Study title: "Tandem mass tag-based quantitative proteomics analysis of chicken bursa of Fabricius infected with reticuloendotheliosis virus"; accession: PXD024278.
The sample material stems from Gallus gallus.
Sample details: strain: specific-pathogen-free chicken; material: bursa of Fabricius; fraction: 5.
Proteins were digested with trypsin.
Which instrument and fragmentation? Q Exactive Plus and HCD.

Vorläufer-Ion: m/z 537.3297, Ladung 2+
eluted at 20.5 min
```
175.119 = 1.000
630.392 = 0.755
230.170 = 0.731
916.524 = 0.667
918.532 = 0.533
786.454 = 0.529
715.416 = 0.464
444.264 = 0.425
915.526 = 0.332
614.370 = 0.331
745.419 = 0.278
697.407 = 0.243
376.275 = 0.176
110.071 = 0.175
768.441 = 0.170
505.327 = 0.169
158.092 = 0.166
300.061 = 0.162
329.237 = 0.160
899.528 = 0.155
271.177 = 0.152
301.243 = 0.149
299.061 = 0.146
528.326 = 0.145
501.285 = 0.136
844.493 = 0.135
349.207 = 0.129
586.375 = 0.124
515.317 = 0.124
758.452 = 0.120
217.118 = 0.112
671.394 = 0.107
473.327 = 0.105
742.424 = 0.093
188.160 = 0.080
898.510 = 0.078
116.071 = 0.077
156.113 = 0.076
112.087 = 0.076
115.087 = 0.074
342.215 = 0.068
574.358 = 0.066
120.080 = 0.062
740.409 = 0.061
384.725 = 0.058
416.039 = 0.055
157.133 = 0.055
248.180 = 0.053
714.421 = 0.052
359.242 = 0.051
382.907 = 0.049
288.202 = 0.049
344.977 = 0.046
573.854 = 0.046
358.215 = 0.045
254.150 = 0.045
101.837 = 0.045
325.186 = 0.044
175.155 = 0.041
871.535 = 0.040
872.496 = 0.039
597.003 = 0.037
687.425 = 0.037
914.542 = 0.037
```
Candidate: [TMT6plex]-VN[Deamidated]GLTAIR
Confidence in the match: 99%
Mods: a TMT 6/10/11-plex tag on the N-terminus and deamidation on N2; Calculated mass: 1072.6443 Da; Mass error: +0.5 ppm; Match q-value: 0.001; Residues whose order the peaks leave open: none
Fragment assignments: {"112.087": "immonium R-NH3", "158.092": "y1-NH3", "175.119": "y1", "230.170": "intact tag", "271.177": "y2-NH3", "288.202": "y2", "301.243": "a1", "329.237": "b1", "342.215": "y3-NH3", "359.242": "y3", "444.264": "b2", "501.285": "b3", "528.326": "precursor-H2O++", "586.375": "a4", "614.370": "b4", "630.392": "y6", "687.425": "a5", "697.407": "b5-H2O", "715.416": "b5", "745.419": "y7", "768.441": "b6-H2O", "786.454": "b6"}